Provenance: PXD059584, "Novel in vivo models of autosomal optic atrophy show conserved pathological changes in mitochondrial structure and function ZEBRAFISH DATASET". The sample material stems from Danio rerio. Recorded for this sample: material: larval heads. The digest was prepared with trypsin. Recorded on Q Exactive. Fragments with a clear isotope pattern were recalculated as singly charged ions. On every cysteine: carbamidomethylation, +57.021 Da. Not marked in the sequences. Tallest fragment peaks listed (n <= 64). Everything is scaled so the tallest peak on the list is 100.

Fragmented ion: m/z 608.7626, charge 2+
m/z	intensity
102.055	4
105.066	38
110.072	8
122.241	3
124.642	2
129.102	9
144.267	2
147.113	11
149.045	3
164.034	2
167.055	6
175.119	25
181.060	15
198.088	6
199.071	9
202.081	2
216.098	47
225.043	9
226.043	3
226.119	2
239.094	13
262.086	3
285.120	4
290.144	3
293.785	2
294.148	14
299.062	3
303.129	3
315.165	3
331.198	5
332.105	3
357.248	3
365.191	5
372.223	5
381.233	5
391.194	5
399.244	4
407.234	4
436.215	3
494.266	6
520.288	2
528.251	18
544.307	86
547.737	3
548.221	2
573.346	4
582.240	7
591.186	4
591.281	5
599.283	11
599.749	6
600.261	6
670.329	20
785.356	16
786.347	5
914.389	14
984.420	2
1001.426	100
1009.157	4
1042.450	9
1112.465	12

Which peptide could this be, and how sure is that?
SQSEDAAHTDR
Confidence: firm, 99%

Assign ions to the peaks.
1001.426 y9, 216.098 b2, 175.119 y1, 670.329 y6, 528.251 y4, 785.356 y7, 914.389 y8, 1112.465 y10-NH3, 599.283 y5, 199.071 b2-NH3, 110.072 H immonium, 198.088 b2-H2O, 599.749 precursor-H2O²⁺, 391.194 y3, 285.120 b3-H2O, 102.055 E immonium, 303.129 b3, 290.144 y2

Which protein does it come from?
Sodium-coupled neutral amino acid transporter 3a (slc38a3a, A5PLD2), residues 28 to 38.

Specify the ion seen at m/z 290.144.
At m/z 290.144 the ion is y2, which denotes the last 2 residues (DR), charge 1+.

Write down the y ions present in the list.
y1, y2, y3, y4, y5, y6, y7, y8 and y9.

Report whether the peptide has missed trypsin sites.
Missed cleavages: none.